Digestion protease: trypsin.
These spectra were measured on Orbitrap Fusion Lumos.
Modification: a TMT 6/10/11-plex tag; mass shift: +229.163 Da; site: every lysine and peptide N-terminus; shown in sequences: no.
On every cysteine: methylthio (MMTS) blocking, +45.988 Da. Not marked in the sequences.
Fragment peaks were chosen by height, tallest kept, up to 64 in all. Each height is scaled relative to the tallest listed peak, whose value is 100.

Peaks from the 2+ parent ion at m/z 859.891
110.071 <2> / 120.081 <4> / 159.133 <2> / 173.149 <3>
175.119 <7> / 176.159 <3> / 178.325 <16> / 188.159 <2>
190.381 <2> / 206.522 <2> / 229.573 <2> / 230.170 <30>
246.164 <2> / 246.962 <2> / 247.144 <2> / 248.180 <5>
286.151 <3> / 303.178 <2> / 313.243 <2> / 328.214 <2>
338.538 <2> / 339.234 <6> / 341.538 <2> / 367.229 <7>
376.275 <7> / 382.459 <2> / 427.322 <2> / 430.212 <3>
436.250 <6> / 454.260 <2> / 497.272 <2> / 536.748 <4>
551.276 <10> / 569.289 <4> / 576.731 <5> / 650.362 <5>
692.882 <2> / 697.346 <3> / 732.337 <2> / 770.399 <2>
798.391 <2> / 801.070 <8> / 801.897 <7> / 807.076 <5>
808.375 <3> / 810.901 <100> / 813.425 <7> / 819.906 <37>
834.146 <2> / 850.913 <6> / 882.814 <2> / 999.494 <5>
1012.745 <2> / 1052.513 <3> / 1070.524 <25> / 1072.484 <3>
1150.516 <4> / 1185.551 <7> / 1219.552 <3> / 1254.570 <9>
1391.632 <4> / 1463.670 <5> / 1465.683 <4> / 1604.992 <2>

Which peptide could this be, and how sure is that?
  HS(ph)DAGEYTFVAGR [99%]

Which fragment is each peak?
imm(H)	110.071
imm(F)	120.081
y1+	175.119
intact tag	230.170
internal FV	247.144
y3-NH3+	286.151
y3+	303.178
a1+	339.234
b1+	367.229
b2-H3PO4+	436.250
b8-H3PO4++	536.748
b3-H3PO4+	551.276
b8-H2O++	576.731
y6+	650.362
b6-H3PO4+	808.375
p-H3PO4++	810.901
y7+	813.425
y9+	999.494
y10-H2O+	1052.513
y10+	1070.524
b8-H3PO4+	1072.484
y11+	1185.551
b9-H3PO4+	1219.552
y12-H3PO4+	1254.570

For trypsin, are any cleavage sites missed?
None were missed.

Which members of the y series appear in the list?
y1, y3, y6, y7, y9, y10 and y11.

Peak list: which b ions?
b1.

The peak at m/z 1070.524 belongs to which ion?
Ion: y10+. m/z: 1070.524. Corresponds to the last 10 residues (AGEYTFVAGR), charge 1+.